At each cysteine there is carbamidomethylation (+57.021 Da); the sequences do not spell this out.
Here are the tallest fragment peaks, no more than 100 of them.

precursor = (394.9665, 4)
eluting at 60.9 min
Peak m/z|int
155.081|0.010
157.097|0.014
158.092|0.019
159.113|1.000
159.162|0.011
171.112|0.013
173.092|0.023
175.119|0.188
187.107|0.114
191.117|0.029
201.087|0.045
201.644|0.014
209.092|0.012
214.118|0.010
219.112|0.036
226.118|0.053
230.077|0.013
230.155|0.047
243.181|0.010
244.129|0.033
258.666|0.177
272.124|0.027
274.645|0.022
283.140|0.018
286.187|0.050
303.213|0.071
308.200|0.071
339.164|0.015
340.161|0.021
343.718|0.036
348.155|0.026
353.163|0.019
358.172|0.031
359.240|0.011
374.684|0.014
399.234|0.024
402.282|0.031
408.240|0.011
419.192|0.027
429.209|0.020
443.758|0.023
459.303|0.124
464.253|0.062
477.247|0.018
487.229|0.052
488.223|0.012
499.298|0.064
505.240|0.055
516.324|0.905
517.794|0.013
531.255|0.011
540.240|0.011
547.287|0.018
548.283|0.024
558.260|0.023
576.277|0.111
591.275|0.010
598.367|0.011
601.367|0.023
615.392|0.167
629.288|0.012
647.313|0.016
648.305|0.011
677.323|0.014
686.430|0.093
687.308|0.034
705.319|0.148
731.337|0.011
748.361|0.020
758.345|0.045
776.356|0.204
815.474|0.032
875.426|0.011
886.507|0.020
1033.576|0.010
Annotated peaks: 175.119 y1 | 303.213 y2 | 402.282 y3 | 201.644 y3(2+) | 459.303 y4 | 230.155 y4(2+) | 516.324 y5 | 258.666 y5(2+) | 615.392 y6 | 308.200 y6(2+) | 686.430 y7 | 343.718 y7(2+) | 815.474 y8 | 408.240 y8(2+) | 886.507 y9 | 443.758 y9(2+) | 1033.576 y10 | 464.253 y14(3+) | 187.107 b2 | 244.129 b3 | 158.092 y1-17 | 286.187 y2-17 | 499.298 y5-17 | 598.367 y6-17 | 399.234 y8-18(2+) | 226.118 b3-18 | 283.140 b4-18 | 159.113 a2 | 157.097 internal VG | 171.112 internal AV | 173.092 internal AE-28 | 191.117 internal FA-28 | 201.087 internal AE | 214.118 internal VGG | 219.112 internal FA | 230.077 internal GGD | 272.124 internal AEA | 348.155 internal FAE | 358.172 internal GGDK | 419.192 internal FAEA
Putative peptide: SVGGDKFAEAVGGVKR
Reliability: very strong
Modifications: none
Mass error: -0.0 ppm
Intensity explained: 78%
Backbone bonds with an ion: 12 of 15
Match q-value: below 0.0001
From protein: 30S ribosomal protein S1 (rpsA, Q5LVA0)
Protein positions: 439-454
Observed mass: 1575.837 Da
Residues the ladder does not order: S1-V2, G4-K6

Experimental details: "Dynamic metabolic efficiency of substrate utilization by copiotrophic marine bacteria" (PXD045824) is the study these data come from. Species listed for the study: Alteromonas macleodii and Ruegeria pomeroyi DSS-3. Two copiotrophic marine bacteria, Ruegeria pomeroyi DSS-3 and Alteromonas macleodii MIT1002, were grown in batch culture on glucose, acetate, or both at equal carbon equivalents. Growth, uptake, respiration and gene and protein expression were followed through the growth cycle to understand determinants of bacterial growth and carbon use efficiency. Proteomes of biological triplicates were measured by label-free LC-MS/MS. The sample: strain: DSS-3; material: cells; medium: acetate. The digesting enzyme was trypsin. Mass spectrometer: Orbitrap Fusion.